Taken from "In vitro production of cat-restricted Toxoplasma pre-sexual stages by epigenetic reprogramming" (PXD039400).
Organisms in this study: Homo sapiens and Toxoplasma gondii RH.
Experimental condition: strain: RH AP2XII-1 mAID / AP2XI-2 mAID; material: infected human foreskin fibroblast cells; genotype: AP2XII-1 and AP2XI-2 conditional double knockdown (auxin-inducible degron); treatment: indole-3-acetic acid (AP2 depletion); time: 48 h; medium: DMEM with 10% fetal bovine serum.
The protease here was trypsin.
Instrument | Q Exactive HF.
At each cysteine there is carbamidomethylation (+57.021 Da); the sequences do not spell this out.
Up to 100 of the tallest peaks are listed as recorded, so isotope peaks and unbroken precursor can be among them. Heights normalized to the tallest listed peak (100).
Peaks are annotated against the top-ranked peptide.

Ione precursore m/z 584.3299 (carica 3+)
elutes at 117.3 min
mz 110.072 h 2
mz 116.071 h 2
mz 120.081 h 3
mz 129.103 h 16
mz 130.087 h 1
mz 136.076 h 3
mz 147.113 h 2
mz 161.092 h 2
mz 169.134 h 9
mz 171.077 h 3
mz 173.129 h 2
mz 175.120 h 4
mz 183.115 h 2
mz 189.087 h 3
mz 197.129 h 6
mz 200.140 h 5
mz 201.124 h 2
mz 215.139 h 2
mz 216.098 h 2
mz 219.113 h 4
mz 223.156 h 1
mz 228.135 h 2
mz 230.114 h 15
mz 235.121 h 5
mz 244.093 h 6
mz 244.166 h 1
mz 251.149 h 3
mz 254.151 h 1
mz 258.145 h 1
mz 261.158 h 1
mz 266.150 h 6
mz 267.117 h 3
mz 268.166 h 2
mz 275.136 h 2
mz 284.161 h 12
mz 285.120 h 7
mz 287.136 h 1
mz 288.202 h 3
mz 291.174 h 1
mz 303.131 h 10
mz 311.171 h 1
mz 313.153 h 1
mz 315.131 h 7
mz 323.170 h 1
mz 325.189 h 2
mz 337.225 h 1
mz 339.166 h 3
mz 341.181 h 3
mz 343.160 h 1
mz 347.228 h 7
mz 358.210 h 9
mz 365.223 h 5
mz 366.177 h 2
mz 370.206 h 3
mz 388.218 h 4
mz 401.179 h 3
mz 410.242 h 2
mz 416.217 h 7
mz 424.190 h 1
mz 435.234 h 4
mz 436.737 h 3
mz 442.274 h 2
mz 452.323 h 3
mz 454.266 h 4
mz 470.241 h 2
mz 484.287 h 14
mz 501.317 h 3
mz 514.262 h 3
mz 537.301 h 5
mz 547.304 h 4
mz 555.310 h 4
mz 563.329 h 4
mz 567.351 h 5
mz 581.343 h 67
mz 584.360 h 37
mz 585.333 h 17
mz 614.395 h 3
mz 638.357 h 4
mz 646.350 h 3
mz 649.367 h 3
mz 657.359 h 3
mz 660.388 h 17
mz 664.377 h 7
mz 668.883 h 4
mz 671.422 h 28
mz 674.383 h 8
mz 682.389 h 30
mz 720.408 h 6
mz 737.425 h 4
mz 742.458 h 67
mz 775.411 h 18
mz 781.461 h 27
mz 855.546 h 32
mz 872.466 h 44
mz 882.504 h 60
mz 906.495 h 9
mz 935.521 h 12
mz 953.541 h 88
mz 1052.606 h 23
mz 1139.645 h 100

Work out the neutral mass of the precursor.
Subtract 1.00728 from the m/z and multiply the result by 3: 1749.968 Da.

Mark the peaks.
1139.645 y11, 953.541 y9, 581.343 y5, 882.504 y8, 682.389 y6, 781.461 y7, 1052.606 y10, 129.103 y1-H2O, 484.287 y4, 935.521 y9-H2O, 284.161 PVS internal, 303.131 b3, 169.134 PV-CO internal, 664.377 y6-H2O, 416.217 b4, 285.120 b3-H2O, 347.228 y3, 266.150 PVS-H2O internal, 197.129 PV internal, 200.140 NL-CO internal, 235.121 PH internal, 563.329 y5-H2O, 435.234 VTPH internal, 388.218 a4, 454.266 PVSVA internal, 171.077 b2-H2O, 189.087 b2, 251.149 HL internal, 201.124 TV internal, 161.092 a2, 228.135 NL internal, 147.113 y1, 216.098 TN internal, 325.189 NLP internal, 275.136 a3, 110.072 imm(H), 173.129 TV-CO internal, 291.174 y5 2+, 258.145 SVA internal, 223.156 HL-CO internal, 130.087 y1-NH3

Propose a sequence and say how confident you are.
STNLPVSVATVTPHLSK 99%

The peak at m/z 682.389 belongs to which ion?
m/z 682.389 corresponds to y6, i.e. the last 6 residues (TPHLSK), charge 1+.